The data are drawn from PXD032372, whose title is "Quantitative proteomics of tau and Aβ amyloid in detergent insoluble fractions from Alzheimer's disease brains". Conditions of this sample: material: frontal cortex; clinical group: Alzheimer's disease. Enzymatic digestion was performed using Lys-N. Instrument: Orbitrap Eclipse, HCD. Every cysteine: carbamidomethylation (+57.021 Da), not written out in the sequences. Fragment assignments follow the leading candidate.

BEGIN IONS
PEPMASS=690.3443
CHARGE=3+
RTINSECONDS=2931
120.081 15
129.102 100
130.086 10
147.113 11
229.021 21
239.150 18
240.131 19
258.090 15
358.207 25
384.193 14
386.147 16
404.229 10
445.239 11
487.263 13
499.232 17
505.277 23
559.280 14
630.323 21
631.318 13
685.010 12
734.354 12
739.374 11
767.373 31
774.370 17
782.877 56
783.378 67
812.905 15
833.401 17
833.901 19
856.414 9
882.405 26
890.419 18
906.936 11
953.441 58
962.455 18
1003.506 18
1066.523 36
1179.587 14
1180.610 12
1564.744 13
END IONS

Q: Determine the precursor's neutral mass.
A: (m/z − 1.00728) × 3 = 2068.011 Da.

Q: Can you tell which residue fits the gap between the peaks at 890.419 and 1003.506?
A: The gap comes to 113.087. The residue that fits is leucine or isoleucine (L/I), residue mass 113.084.

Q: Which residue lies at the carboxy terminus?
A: Lysine, symbol K.

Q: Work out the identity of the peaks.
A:
147.113,y1 +K
358.207,y3 +PN
445.239,y4 +S
559.280,y5 +N
630.323,y6 +A
767.373,y7 +H
384.193,y7++
882.405,y8 +D
953.441,y9 +A
1066.523,y10 +L
734.354,y13++ +CQL
1564.744,y14 +P
782.877,y14++
833.401,y15++ +T
906.936,y16++ +F
404.229,b3 +KQF
505.277,b4 +T
890.419,b7 +PCQ
1003.506,b8 +L
812.905,b14++
856.414,b15++ +S
129.102,y1-H2O
130.086,y1-NH3
774.370,y14-NH3++
962.455,y17-NH3++
239.150,b2-H2O
240.131,b2-NH3
120.081,b2-H2O++
487.263,b4-H2O
258.090,internal PC
386.147,internal PCQ
499.232,internal PCQL
783.378,y14++ 13C
833.901,y15++ 13C

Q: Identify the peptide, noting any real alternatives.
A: KQFTPCQLLADHANSPNK
Match probability: 0.99
Could also be: none

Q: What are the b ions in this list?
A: b3, b4, b7, b8, b14 and b15.